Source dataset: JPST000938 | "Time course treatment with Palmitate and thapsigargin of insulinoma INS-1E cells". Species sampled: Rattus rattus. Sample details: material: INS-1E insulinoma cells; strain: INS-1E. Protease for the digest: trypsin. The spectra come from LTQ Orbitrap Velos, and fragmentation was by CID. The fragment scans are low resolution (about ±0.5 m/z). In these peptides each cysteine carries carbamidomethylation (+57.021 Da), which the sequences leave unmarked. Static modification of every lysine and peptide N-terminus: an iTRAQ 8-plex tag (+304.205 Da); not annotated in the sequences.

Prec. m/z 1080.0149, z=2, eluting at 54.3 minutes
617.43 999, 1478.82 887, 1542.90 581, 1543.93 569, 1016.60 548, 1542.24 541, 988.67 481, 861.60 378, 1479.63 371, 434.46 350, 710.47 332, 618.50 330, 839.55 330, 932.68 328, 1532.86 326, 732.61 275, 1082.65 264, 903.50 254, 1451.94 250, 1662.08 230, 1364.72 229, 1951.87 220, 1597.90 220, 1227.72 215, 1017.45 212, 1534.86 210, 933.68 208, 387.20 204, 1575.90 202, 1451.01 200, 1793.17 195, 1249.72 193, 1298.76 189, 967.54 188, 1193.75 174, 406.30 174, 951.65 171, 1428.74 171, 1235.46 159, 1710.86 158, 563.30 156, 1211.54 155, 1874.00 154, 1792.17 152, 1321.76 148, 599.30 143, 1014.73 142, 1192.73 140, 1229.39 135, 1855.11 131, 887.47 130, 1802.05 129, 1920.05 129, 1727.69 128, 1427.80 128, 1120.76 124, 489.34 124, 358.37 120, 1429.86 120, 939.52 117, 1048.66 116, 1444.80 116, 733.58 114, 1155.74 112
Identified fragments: y5 = 489.34, y6 +Q = 617.43, y7 +D = 732.61, y8 +E = 861.60, y9 +A = 932.68, y11 +LF = 1192.73, b1 +E = 434.46, b3 +EM(ox) = 710.47, b4 +E = 839.55, b5 +Q = 967.54, b7 +LF = 1227.72, b8 +A = 1298.76, b9 +E = 1427.80, b10 +D = 1542.90, y3-NH3 = 358.37, b12-NH3 = 1710.86, a1 = 406.30, a5 = 939.52, y6 isotope = 618.50, y7 isotope = 733.58, y9 isotope = 933.68, b10 isotope = 1543.93
Putative peptide: EEM(ox)EQLFAEDQGGVTR (very high)
Theoretical neutral mass: 2158.0155 Da | Mass error: -0.1 ppm | Share of listed intensity explained: 40% | Backbone bonds with an ion: 9 of 15 | Observed mass: 2158.015 Da | Residues the ladder does not order: E2-M3, L6-F7, G12-R16